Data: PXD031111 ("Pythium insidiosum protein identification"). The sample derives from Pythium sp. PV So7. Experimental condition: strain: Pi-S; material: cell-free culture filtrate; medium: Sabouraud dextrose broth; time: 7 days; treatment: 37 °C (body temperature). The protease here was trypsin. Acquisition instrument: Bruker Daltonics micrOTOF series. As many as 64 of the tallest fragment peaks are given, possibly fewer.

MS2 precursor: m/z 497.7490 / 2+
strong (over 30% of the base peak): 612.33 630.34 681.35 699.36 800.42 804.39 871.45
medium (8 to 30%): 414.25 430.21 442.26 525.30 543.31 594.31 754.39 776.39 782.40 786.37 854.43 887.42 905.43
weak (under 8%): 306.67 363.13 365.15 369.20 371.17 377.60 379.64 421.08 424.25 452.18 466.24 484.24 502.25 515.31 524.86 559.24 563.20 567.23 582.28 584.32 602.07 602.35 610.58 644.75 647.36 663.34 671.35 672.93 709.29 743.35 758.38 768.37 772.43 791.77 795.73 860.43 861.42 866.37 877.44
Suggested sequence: KIAETSC(pam)TA (moderate, 65%); else KLAETSC(pam)TA (very low, 20%)
Measured neutral mass: 993.483 Da
Explained peaks for the first candidate:
  630.34 b6
  804.39 b7
  612.33 b6-H2O
  543.31 b5
  442.26 b4
  786.37 b7-H2O
  905.43 b8
  525.30 b5-H2O
  887.42 b8-H2O
  365.15 y3
  424.25 b4-H2O
  877.44 a8
  306.67 b6-H2O 2+
  515.31 a5
  363.13 internal-TSC(pam)
  452.18 y4